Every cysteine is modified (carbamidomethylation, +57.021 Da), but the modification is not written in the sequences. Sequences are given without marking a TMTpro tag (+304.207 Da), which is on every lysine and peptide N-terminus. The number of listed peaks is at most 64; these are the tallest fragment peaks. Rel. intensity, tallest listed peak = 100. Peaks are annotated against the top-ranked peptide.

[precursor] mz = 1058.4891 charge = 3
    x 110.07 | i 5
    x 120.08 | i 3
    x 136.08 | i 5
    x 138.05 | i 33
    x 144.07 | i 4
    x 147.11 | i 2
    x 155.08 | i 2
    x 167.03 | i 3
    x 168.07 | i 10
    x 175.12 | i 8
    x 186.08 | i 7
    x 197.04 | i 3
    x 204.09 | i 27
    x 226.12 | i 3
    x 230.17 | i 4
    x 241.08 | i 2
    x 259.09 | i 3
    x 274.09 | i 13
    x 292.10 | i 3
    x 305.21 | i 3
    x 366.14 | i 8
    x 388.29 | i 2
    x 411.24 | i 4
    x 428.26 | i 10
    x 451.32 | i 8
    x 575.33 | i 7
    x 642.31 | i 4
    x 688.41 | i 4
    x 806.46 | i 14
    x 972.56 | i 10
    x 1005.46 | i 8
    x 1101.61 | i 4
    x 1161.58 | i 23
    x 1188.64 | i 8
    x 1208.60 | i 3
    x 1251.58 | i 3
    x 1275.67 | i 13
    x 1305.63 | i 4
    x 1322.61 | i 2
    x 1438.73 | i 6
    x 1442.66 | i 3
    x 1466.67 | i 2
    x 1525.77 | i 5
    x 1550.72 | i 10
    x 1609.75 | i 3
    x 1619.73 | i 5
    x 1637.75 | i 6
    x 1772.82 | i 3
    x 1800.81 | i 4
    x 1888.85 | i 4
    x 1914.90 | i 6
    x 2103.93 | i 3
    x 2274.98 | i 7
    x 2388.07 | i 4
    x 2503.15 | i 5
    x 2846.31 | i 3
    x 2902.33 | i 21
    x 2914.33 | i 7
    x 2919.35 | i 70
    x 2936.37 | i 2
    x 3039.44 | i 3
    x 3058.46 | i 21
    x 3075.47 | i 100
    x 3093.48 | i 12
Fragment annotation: y(1) = 175.12; y(4) = 428.26; y(5) = 575.33; y(6) = 688.41; y(9) = 972.56; y(10) = 1101.61; y(11) = 1188.64; y(12) = 1275.67; y(13) = 1438.73; y(14) = 1525.77; y(18) = 1914.90; y(4)-NH3 = 411.24; b(8)-H3PO4 = 1161.58; b(10)-H3PO4 = 1305.63; b(12)-H3PO4 = 1550.72; b(13)-H3PO4 = 1637.75; b(14)-H3PO4 = 1800.81; b(17)-H3PO4 = 2103.93; b(19)-H3PO4 = 2274.98; b(20)-H3PO4 = 2388.07; imm(F) = 120.08; imm(Y) = 136.08; intact tag = 305.21
Suggested sequence: QASRES[+79.9663]TDGSMNSYSSEGNLIFPGVR
Conf.: weak, 45%
Not ruled out: QAS[+79.9663]RESTDGSMNSYSSEGNLIFPGVR [very weak, 35%]; QASREST[+79.9663]DGSMNSYSSEGNLIFPGVR [very weak, 15%]
From protein: Regulating synaptic membrane exocytosis protein 2 (Rims2, Q9JIS1)
Location: 1347-1372
Taxon: Rattus norvegicus
Observed mass: 3172.445 Da

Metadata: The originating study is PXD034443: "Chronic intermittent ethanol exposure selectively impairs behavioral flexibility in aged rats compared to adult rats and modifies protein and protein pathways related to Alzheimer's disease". The sample derives from Rattus norvegicus. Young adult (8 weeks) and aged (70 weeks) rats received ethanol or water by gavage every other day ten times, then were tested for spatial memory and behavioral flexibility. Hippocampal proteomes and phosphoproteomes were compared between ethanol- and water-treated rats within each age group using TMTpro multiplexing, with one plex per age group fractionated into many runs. Sample conditions: material: hippocampus; time: young adult (8 weeks old at start); extract: phosphopeptide enrichment; tmt mix: ethanol gavage and water gavage rats; fraction: 3. The sample was digested using trypsin. MS used: Q Exactive HF.